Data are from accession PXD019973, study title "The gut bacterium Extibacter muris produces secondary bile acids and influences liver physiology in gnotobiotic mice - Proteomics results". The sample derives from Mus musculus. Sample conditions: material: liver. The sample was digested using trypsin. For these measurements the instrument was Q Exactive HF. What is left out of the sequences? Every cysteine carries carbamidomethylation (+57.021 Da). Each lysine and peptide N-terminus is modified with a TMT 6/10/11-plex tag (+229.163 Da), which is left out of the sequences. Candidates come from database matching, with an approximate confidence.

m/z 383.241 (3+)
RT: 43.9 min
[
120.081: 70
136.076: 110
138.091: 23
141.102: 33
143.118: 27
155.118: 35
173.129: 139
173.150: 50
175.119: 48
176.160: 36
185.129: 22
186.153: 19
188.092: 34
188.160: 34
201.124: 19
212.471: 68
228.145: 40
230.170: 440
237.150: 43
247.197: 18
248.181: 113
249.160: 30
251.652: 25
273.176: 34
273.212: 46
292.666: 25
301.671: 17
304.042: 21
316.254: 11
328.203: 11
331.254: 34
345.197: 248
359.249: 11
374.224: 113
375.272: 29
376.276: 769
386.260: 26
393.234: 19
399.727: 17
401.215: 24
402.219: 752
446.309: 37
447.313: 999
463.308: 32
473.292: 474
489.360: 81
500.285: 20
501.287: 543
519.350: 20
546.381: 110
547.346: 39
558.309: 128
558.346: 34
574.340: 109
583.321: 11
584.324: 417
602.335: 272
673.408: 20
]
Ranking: {"DGVTVAK": "99%"}
Modified residues: only the fixed ones
Chemical formula: C45[13C]8H92N10[15N]2O15
Share of listed intensity explained: 77%
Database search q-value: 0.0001
Protein: 60 kDa heat shock protein, mitochondrial (Hspd1, P63038)
Position in protein: 76-82
Protein's organism: Mus musculus
Neutral mass: 1146.701 Da
Residues whose order the peaks leave open: none
What each peak is:
internal-VT-CO: 173.13
internal-VT: 201.12
whole tag: 230.17
b1: 345.20
y1-NH3: 359.25
a2: 374.22
y1: 376.28
b2: 402.22
y2: 447.31
a3: 473.29
b3: 501.29
y3: 546.38
a4: 574.34
b4-H2O: 584.32
b4: 602.34